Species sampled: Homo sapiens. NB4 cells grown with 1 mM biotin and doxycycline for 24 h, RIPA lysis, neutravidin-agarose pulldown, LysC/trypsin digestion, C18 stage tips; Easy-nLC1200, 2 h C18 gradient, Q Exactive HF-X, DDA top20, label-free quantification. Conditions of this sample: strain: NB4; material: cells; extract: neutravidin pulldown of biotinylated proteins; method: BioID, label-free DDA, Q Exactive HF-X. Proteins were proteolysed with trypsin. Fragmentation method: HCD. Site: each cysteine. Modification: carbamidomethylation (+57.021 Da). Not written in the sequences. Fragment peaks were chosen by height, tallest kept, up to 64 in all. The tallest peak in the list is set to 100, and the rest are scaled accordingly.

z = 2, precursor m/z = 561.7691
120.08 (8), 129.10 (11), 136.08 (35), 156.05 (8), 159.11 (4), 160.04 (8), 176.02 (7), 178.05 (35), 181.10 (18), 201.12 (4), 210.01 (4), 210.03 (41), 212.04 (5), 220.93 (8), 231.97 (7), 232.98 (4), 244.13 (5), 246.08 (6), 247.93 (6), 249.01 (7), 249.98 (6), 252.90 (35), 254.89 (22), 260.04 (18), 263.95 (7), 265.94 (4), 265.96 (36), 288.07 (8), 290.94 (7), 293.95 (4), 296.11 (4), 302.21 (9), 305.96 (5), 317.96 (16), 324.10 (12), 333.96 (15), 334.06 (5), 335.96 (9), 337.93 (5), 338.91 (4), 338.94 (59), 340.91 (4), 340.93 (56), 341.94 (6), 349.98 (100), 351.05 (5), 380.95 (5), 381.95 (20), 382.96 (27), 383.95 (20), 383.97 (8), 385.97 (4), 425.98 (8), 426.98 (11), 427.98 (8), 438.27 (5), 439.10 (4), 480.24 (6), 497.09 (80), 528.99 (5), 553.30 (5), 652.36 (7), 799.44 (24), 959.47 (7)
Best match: YCFVDKYK, fairly confident
Elemental formula: C53H75N11O14S | Monoisotopic mass: 1121.5216 Da | Error: +1.9 ppm | Share of listed intensity explained: 13% | Residues the ladder does not order: K6-K8
Assignments:
120.08 → imm. F
129.10 → y1-H2O
136.08 → imm. Y
296.11 → a2
324.10 → b2
438.27 → y3
480.24 → y7++
553.30 → y4
652.36 → y5
799.44 → y6
959.47 → y7